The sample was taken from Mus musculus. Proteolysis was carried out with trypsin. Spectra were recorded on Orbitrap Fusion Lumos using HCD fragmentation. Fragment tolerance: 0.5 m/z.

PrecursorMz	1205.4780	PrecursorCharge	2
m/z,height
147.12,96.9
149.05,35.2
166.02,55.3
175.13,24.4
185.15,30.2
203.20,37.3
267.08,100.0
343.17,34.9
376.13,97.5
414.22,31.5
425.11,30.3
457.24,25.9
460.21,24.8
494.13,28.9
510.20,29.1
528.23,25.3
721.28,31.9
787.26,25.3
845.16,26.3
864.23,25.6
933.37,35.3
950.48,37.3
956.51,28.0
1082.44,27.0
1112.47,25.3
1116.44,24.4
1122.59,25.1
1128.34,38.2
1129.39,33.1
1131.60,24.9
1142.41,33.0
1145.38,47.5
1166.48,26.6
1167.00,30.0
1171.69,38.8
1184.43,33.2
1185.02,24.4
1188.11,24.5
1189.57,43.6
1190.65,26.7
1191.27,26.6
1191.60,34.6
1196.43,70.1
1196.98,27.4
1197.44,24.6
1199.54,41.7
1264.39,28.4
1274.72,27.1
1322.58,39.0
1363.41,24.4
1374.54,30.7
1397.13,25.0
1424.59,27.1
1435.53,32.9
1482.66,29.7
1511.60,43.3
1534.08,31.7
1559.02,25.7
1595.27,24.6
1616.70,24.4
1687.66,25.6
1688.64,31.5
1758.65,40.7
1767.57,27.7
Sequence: AQPYDPNFYDETYDYGGFTM[Oxidation]
Estimated probability: 0.90
Mods: oxidation on M20 | Precursor error: -0.2 ppm | Bond coverage: 7 of 19 | Species: Mus musculus | Measured neutral mass: 2408.941 Da | Cleavage: one end was not made by the enzyme | Order taken from the database: A1-Y4, D5-F8, Y9-D10, E11-Y15
Ion assignments:
166.02,y1
267.08,y2
414.22,y3
460.21,b4
510.20,y5-H2O
528.23,y5
933.37,b8
1196.43,p-H2O²⁺
1199.54,y10
1322.58,b11-H2O
1424.59,b12-NH3